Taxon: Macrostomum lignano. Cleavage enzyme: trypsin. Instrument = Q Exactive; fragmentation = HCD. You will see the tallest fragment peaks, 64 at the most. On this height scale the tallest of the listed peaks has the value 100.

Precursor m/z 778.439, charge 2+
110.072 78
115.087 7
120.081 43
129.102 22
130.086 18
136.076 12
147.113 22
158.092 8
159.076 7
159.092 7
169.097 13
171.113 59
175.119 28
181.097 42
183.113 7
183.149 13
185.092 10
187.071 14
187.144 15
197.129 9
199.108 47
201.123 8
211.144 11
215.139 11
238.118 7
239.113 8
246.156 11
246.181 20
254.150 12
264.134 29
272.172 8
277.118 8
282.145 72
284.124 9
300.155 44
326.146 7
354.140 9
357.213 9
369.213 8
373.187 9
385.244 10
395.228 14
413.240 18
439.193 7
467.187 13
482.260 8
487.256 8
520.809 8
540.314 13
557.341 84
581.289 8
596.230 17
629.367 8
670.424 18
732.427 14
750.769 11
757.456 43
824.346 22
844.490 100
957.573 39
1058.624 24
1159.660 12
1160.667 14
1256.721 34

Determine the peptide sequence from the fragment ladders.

The precursor is at m/z 778.439, its charge is 2+, and its neutral mass is 1554.863 Da.

y ladder (C-terminus first), start = water + proton (19.018):
y1 175.119: +156.101 = R
y2 246.156: +71.037 = A
y? 557.341: +311.185 = an unassigned stretch
y? 670.424: +113.083 = L/I
y? 757.456: +87.032 = S
y? 844.490: +87.034 = S
y? 957.573: +113.083 = L/I
y? 1058.624: +101.051 = T
y? 1159.660: +101.036 = T
y? 1256.721: +97.061 = P
Difference between MH+ and the last y ion: 299.15 = a gap that could be L/I + W

Here is the b series, read from the N-terminus and starting from a proton (1.007):
b? 187.071: +186.064 = a gap that could be W, or A + D, or E + G
b? 300.155: +113.084 = L/I

From these steps alone: <gap 186.064>LPTTLSSL<gap 311.185>AR. I and L are not distinguished.

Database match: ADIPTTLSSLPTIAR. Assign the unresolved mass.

AD weighs 186.064, for the gap of 186.064.
PTI weighs 311.185, for the gap of 311.185.
Its calculated mass is 1554.862 Da, and the precursor gives 1554.863.

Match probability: 99%
Peak labels: 158.092 -> y1-NH3; 159.076 -> a2; 171.113 -> int. PT-CO; 175.119 -> y1; 181.097 -> int. PT-H2O; 183.113 -> int. LS-H2O; 183.149 -> int. IP-CO; 187.071 -> b2; 187.144 -> int. TL-CO; 197.129 -> int. TL-H2O; 199.108 -> int. PT; 201.123 -> int. LS; 211.144 -> int. IP; 215.139 -> int. TL; 246.156 -> y2; 282.145 -> b3-H2O; 300.155 -> b3; 413.240 -> int. IPTT; 520.809 -> y10-H2O(2+); 540.314 -> y5-NH3; 557.341 -> y5; 581.289 -> b6-H2O; 670.424 -> y6; 757.456 -> y7; 844.490 -> y8; 957.573 -> y9; 1058.624 -> y10; 1159.660 -> y11; 1160.667 -> y11+i; 1256.721 -> y12